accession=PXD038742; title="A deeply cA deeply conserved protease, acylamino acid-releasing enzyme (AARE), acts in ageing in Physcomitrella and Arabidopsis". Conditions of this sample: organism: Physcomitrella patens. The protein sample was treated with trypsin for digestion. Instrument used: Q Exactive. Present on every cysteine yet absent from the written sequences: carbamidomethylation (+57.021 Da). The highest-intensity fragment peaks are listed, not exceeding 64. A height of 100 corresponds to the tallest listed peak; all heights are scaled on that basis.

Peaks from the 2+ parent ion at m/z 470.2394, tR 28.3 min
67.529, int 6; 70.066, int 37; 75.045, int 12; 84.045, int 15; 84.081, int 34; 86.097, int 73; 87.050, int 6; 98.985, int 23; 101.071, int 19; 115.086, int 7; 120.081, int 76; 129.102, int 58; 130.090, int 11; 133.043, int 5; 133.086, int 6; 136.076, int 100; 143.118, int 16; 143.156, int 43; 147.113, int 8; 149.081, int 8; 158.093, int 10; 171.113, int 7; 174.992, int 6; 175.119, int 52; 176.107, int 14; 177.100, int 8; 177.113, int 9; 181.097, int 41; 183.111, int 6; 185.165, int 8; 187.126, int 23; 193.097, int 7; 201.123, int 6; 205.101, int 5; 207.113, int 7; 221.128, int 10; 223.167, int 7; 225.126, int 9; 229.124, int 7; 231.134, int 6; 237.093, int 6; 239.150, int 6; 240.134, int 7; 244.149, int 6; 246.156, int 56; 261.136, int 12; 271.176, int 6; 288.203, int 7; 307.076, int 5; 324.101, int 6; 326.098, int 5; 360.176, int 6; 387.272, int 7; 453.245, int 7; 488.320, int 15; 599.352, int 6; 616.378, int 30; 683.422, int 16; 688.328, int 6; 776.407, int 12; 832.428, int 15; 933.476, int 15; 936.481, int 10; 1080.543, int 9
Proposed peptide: YCQTVLR
Estimated probability: 99%
Lower-ranked matches: none found
Modified residues: only the fixed ones
Formula: C40H66N12O12S
Calculated monoisotopic mass: 938.4644 Da
Mass error: -0.1 ppm
Matched intensity: 33%
Backbone bonds with an ion: 6 of 6
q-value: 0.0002
Observed mass: 938.464 Da
Ions assigned: 175.12 -> y1 +R | 288.20 -> y2 +L | 387.27 -> y3 +V | 488.32 -> y4 +T | 616.38 -> y5 +Q | 776.41 -> y6 +C | 324.10 -> b2 +YC | 158.09 -> y1-NH3 | 271.18 -> y2-NH3 | 599.35 -> y5-NH3 | 84.05 -> imm. Q-NH3 | 86.10 -> imm. L/I | 101.07 -> imm. Q | 133.04 -> imm. C(cam) | 136.08 -> imm. Y